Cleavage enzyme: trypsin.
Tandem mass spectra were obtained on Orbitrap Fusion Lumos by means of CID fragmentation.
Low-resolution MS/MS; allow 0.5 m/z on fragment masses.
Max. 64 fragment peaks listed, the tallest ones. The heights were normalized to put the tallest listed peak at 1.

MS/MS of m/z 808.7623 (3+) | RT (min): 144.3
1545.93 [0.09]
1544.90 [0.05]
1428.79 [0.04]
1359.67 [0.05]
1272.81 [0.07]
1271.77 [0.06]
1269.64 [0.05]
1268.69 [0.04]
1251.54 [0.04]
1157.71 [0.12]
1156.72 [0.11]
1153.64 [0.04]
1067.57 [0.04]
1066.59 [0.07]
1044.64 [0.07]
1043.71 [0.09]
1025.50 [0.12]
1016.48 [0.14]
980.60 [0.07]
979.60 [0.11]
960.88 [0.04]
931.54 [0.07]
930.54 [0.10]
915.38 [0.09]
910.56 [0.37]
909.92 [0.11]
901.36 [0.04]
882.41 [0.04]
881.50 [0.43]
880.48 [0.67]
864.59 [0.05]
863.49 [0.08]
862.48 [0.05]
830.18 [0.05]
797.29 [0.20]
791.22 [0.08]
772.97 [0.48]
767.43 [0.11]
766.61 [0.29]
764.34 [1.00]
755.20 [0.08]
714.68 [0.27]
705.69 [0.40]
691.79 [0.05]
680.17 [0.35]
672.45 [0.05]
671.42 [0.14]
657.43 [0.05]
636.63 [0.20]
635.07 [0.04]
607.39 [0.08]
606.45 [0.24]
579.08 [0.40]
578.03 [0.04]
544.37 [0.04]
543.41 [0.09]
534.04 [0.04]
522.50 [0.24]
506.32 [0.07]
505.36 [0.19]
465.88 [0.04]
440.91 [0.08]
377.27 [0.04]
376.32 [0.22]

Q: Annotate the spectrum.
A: 376.32 [y1+]; 377.27 [y1+ M+1]; 440.91 [y5++]; 505.36 [y2+]; 506.32 [y2+ M+1]; 522.50 [b8++]; 534.04 [y7++]; 543.41 [b3+]; 544.37 [b3+ M+1]; 579.08 [b9++]; 606.45 [y3+]; 607.39 [y3+ M+1]; 635.07 [y9++]; 636.63 [b10++]; 671.42 [b4+]; 672.45 [b4+ M+1]; 680.17 [b11++]; 714.68 [b12-H2O++]; 764.34 [b13-H2O++]; 766.61 [y4+]; 767.43 [y4+ M+1]; 772.97 [b13++]; 830.18 [b14++]; 862.48 [y5-H2O+]; 863.49 [y5-NH3+]; 864.59 [y5-NH3+ M+1]; 880.48 [y5+]; 881.50 [y5+ M+1]; 909.92 [b15++]; 930.54 [b7+]; 931.54 [b7+ M+1]; 979.60 [y6+]; 980.60 [y6+ M+1]; 1043.71 [b8+]; 1066.59 [y7+]; 1067.57 [y7+ M+1]; 1153.64 [y8+]; 1156.72 [b9+]; 1268.69 [y9+]; 1271.77 [b10+]; 1428.79 [b12-NH3+]; 1544.90 [b13+]

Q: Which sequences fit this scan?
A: (tmt)-SLLQGSDLLDSSVNC(cam)TEK(tmt) 99%

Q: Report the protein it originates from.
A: CASP8-associated protein 2 (CASP8AP2, Q9UKL3), residues 1316 to 1333.